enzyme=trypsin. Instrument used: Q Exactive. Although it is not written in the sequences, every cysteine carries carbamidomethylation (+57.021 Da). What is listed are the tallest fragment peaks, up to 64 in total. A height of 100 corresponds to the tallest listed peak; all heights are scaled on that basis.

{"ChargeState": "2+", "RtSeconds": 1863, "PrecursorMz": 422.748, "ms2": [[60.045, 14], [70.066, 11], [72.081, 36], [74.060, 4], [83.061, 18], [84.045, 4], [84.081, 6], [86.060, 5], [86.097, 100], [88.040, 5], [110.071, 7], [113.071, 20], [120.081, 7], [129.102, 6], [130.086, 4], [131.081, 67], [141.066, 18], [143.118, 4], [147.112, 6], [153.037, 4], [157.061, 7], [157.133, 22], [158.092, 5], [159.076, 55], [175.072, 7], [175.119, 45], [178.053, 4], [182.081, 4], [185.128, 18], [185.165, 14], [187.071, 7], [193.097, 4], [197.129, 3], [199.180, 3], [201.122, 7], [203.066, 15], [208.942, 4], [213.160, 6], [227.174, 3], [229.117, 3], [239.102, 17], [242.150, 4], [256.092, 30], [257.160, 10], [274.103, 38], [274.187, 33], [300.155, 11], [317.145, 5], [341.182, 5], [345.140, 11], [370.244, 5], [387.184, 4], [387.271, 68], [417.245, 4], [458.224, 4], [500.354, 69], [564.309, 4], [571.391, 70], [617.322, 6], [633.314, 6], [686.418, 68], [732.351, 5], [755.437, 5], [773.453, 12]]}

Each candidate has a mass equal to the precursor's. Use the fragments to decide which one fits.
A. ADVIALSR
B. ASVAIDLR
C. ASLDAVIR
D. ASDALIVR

D
Matching the b and y ions to the spectrum gives 3 for A, 4 for B, 7 for C and 11 for D.

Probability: 98%
Labelled peaks: 60.045 = imm(S), 72.081 = imm(V), 86.097 = imm(L/I), 88.040 = imm(D), 131.081 = a2, 141.066 = b2-H2O, 157.133 = int. AL-CO, 158.092 = y1-NH3, 159.076 = b2, 175.072 = int. SD-CO, 175.119 = y1, 185.128 = int. AL, 185.165 = int. IV-CO, 187.071 = int. DA, 199.180 = int. LI-CO, 203.066 = int. SD, 213.160 = int. IV, 227.174 = int. LI, 256.092 = b3-H2O, 257.160 = y2-NH3, 274.103 = b3, 274.187 = y2, 300.155 = int. DAL, 317.145 = a4, 345.140 = b4, 370.244 = y3-NH3, 387.184 = int. SDAL, 387.271 = y3, 458.224 = b5, 500.354 = y4, 571.391 = y5, 686.418 = y6, 755.437 = y7-H2O, 773.453 = y7